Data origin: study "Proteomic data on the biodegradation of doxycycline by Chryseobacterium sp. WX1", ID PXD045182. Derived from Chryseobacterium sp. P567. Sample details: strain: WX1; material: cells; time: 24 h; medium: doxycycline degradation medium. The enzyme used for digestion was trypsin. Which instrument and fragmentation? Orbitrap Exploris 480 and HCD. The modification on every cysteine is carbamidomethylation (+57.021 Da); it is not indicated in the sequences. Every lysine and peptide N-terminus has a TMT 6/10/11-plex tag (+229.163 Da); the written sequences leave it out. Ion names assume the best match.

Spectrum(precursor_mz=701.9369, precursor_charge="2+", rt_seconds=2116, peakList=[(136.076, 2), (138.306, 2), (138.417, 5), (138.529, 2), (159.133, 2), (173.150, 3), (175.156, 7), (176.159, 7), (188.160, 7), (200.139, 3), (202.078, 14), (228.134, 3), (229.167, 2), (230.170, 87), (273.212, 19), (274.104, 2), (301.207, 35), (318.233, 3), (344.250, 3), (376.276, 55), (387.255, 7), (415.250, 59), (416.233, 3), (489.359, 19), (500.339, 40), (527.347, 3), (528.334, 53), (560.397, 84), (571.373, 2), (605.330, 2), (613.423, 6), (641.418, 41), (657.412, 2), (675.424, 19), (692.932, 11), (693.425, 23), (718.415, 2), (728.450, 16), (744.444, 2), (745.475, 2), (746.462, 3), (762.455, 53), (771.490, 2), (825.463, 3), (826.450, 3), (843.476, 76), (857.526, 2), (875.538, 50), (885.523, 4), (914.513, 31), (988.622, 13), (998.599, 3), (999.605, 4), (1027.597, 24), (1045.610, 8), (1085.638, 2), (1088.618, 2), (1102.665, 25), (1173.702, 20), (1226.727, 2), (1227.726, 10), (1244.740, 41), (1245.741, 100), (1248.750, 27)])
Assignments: 376.276 (y1) | 489.359 (y2) | 560.397 (y3) | 675.424 (y4) | 762.455 (y5) | 875.538 (y6) | 988.622 (y7) | 1102.665 (y8) | 301.207 (b1) | 415.250 (b2) | 528.334 (b3) | 641.418 (b4) | 728.450 (b5) | 843.476 (b6) | 914.513 (b7) | 1027.597 (b8) | 657.412 (y4-H2O) | 744.444 (y5-H2O) | 857.526 (y6-H2O) | 1085.638 (y8-NH3) | 825.463 (b6-H2O) | 826.450 (b6-NH3) | 273.212 (a1) | 387.255 (a2) | 500.339 (a3) | 613.423 (a4) | 999.605 (a8) | 692.932 (precursor-H2O++) | 693.425 (precursor-NH3++) | 200.139 (internal-NI-CO) | 228.134 (internal-NI) | 274.104 (internal-SDA) | 230.170 (intact tag)
What it could be: {"ANILSDALK": "99%"}
PTMs: only the fixed ones
Calculated monoisotopic mass: 1401.8597 Da
Bonds covered: 8 of 8
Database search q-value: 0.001